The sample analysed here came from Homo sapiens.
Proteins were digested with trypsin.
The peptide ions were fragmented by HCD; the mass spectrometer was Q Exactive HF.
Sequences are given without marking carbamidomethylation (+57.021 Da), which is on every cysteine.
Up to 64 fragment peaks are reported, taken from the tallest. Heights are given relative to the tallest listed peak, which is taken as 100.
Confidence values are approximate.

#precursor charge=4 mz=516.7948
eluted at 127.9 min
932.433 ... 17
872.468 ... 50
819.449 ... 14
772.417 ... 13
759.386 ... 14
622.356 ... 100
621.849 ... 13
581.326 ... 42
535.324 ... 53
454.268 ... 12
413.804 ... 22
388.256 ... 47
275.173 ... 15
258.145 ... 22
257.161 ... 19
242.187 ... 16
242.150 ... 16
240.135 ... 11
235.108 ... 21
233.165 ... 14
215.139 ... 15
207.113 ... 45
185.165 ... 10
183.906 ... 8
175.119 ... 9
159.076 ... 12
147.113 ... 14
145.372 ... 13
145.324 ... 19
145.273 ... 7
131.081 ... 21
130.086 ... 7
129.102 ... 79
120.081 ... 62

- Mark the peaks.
  147.113 -> y1 +K; 275.173 -> y2 +Q; 388.256 -> y3 +L; 535.324 -> y4 +F; 622.356 -> y5 +S; 159.076 -> b2 +SA; 759.386 -> b7; 872.468 -> b8 +I; 621.849 -> b11(2+) +KEI; 129.102 -> y1-H2O; 130.086 -> y1-NH3; 257.161 -> y2-H2O; 258.145 -> y2-NH3; 131.081 -> a2; 207.113 -> internal SF-CO; 215.139 -> internal IT; 235.108 -> internal SF; 242.150 -> internal LQ; 242.187 -> internal LK; 120.081 -> F immonium

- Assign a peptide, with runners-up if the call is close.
  SALKETEIKEITVSFLQK
Match probability: 99%
Lower-ranked matches: none close